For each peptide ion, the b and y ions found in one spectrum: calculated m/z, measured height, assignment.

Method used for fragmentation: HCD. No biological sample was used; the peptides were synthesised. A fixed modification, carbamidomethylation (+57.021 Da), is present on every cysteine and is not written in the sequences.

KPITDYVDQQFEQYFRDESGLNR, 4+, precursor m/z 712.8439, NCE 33
175.119	10 (y1)
226.155	5 (b2)
289.162	3 (y2)
339.239	11 (b3)
359.692	1 (b6++)
402.246	2 (y3)
440.287	4 (b4)
459.267	5 (y4)
466.740	5 (b8++)
473.739	6 (y8++)
530.769	3 (b9++)
546.299	12 (y5)
547.273	16 (y9++)
555.314	19 (b5)
594.798	2 (b10++)
628.805	24 (y10++)
668.333	1 (b11++)
675.342	13 (y6)
692.834	42 (y11++)
718.377	60 (b6)
757.355	69 (y12++)
790.369	6 (y7)
817.445	32 (b7)
830.889	100 (y13++)
878.415	1 (b14++)
894.919	33 (y14++)
932.472	17 (b8)
951.949	2 (b15++)
958.948	11 (y15++)
1016.461	16 (y16++)
1060.531	8 (b9)
1188.589	4 (b10)

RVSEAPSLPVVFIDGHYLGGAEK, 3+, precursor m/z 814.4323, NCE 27
147.113	9 (y1)
420.732	9 (b8++)
461.235	18 (y5)
466.235	18 (y9++)
469.259	45 (b9++)
518.793	27 (b10++)
523.749	18 (y10++)
568.327	36 (b11++)
574.320	9 (y6)
580.291	18 (y11++)
641.861	9 (b12++)
653.825	36 (y12++)
703.359	18 (y13++)
727.373	18 (b7)
737.383	18 (y7)
801.420	45 (y15++)
840.457	100 (b8)
852.957	9 (b16++)
874.442	9 (y8)
931.463	36 (y9)
934.489	18 (b17++)
991.031	9 (b18++)
1036.579	36 (b10)
1046.490	55 (y10)
1135.647	27 (b11)
1148.092	18 (b22++)
1159.574	27 (y11)
1282.715	9 (b12)
1306.643	36 (y12)
1405.711	9 (y13)

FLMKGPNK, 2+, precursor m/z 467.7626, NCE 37
147.113	11 (y1)
261.160	33 (b2)
272.166	2 (y5++)
337.686	3 (y6++)
358.208	28 (y3)
394.228	5 (y7++)
415.230	100 (y4)
543.325	40 (y5)
577.317	2 (b5)
674.369	73 (b6)
787.449	19 (y7)

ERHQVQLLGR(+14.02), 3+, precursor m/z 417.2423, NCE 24
180.124	3 (y3++)
189.135	5 (y1)
212.109	4 (b3++)
236.666	3 (y4++)
246.156	30 (y2)
276.138	80 (b4++)
286.151	8 (b2)
300.695	4 (y5++)
325.672	49 (b5++)
350.229	4 (y6++)
359.240	71 (y3)
389.701	92 (b6++)
414.259	3 (y7++)
423.210	32 (b3)
446.243	22 (b7++)
472.324	100 (y4)
482.788	6 (y8++)
502.785	3 (b8++)
551.268	40 (b4)
560.839	1 (y9++)
600.383	92 (y5)
650.337	30 (b5)
699.451	16 (y6)
778.395	8 (b6)
827.510	2 (y7)
891.480	2 (b7)

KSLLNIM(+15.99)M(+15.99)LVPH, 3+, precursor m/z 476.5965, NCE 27
156.077	26 (y1)
216.134	3 (b2)
253.130	100 (y2)
278.676	2 (b5++)
306.662	11 (y5++)
329.218	7 (b3)
335.218	9 (b6++)
352.198	29 (y3)
380.180	49 (y6++)
408.736	27 (b7++)
436.722	29 (y7++)
442.302	14 (b4)
465.282	19 (y4)
482.254	14 (b8++)
493.744	7 (y8++)
538.796	2 (b9++)
550.286	3 (y9++)
556.345	41 (b5)
612.317	45 (y5)
669.429	46 (b6)
759.353	18 (y6)
816.465	9 (b7)
872.437	2 (y7)
963.500	4 (b8)

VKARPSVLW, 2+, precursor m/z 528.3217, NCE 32
205.097	90 (y1)
228.171	5 (b2)
299.208	1 (b3)
318.181	31 (y2)
320.200	3 (b6++)
369.735	16 (b7++)
426.277	28 (b8++)
455.309	11 (b4)
478.787	14 (y8++)
601.334	3 (y5)
639.394	11 (b6)
738.462	85 (b7)
757.436	4 (y6)
828.473	71 (y7)
851.546	100 (b8)
956.568	9 (y8)

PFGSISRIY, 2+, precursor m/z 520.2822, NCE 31
245.128	15 (b2)
302.150	5 (b3)
373.203	8 (b7++)
389.182	4 (b4)
538.298	7 (y4)
651.382	9 (y5)
738.414	11 (y6)
795.436	100 (y7)
942.504	75 (y8)

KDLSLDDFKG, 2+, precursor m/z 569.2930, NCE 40
204.134	100 (y2)
244.129	47 (b2)
351.203	47 (y3)
357.213	32 (b3)
391.190	11 (y7++)
444.245	16 (b4)
466.230	16 (y4)
557.329	11 (b5)
581.257	11 (y5)
672.356	16 (b6)
781.373	11 (y7)
787.383	26 (b7)
894.457	5 (y8)
1009.484	5 (y9)

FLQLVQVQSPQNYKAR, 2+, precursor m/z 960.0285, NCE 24
175.119	11 (y1)
246.156	13 (y2)
261.160	11 (b2)
374.251	11 (y3)
389.218	62 (b3)
502.302	43 (b4)
537.314	6 (y4)
601.371	47 (b5)
651.357	4 (y5)
659.847	12 (y11++)
709.381	11 (y12++)
729.429	23 (b6)
765.923	20 (y13++)
828.498	33 (b7)
829.952	41 (y14++)
876.469	64 (y7)
886.494	7 (y15++)
956.556	12 (b8)
963.501	71 (y8)
1043.588	14 (b9)
1091.559	81 (y9)
1190.628	52 (y10)
1318.686	100 (y11)
1417.755	36 (y12)
1530.839	15 (y13)
1744.938	5 (b15)

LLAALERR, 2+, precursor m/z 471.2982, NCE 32
175.119	100 (y1)
227.175	86 (b2)
298.213	43 (b3)
331.220	71 (y2)
358.214	57 (y6++)
369.250	29 (b4)
414.756	86 (y7++)
573.347	14 (y4)
644.384	29 (y5)
715.421	86 (y6)
767.477	29 (b7)

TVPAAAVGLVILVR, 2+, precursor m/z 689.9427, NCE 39
175.119	61 (y1)
201.123	12 (b2)
274.187	4 (y2)
369.213	25 (b4)
387.271	5 (y3)
500.355	11 (y4)
505.840	4 (y10++)
589.885	6 (y12++)
599.424	20 (y5)
712.508	12 (y6)
769.529	100 (y7)
868.598	59 (y8)
879.530	8 (b10)
939.635	43 (y9)
992.614	9 (b11)
1010.672	63 (y10)
1081.709	34 (y11)
1178.762	37 (y12)